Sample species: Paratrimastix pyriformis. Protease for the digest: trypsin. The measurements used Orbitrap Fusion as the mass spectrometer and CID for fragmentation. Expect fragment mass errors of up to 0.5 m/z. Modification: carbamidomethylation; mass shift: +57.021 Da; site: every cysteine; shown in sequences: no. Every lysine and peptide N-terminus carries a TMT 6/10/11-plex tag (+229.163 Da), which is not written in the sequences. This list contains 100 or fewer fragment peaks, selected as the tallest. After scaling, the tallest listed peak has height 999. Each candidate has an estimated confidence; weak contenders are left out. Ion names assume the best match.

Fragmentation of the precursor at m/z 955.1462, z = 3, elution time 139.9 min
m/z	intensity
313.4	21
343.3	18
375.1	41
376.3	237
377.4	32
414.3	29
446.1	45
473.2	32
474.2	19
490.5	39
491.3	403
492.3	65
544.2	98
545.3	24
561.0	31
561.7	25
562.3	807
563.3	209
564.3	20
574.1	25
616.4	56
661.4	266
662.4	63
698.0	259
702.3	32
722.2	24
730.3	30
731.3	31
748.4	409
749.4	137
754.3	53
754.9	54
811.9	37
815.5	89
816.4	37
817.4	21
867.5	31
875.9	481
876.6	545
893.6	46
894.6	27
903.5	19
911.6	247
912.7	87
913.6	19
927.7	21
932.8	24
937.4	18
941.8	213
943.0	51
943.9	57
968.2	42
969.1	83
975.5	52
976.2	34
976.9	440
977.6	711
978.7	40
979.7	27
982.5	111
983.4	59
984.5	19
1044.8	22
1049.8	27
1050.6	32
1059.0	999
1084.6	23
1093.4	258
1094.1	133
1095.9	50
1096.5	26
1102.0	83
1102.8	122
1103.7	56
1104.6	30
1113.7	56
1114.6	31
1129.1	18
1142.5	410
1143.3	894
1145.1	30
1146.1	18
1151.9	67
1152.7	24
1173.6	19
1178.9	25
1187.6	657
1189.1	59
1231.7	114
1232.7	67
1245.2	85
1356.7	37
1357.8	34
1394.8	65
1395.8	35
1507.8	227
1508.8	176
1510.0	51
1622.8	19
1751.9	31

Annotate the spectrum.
{"y1": 376.3, "y2": 491.3, "y3": 562.3, "y4": 661.4, "y5": 748.4, "y6": 911.6, "y7": 982.5, "y8": 1113.7, "y10": 1356.7, "b1": 343.3, "b2": 414.3, "b4": 702.3, "b5": 815.5, "b6": 975.5, "b8": 1231.7, "b9^2": 698.0, "b10": 1507.8, "b12^2": 875.9, "b13^2": 941.8, "b14^2": 976.9, "b16^2": 1102.0, "b18^2": 1187.6, "y2-H2O": 473.2, "y3-H2O": 544.2, "y8-NH3": 1096.5, "b17-H2O^2": 1142.5, "y1 13C": 377.4, "y2 13C": 492.3, "y3 13C": 563.3, "y4 13C": 662.4, "y5 13C": 749.4, "b5 13C": 816.4, "y6 13C": 912.7, "y7 13C": 983.4, "y8 13C": 1114.6, "b8 13C": 1232.7, "y10 13C": 1357.8, "b10 13C": 1508.8}

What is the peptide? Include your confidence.
LACQLCQQYINEMAYSVADK [0.99]

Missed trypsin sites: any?
Zero missed sites.

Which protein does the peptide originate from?
T-complex protein 1 subunit eta (PAPYR_10108, A0ABQ8U6R9), residues 105 to 124.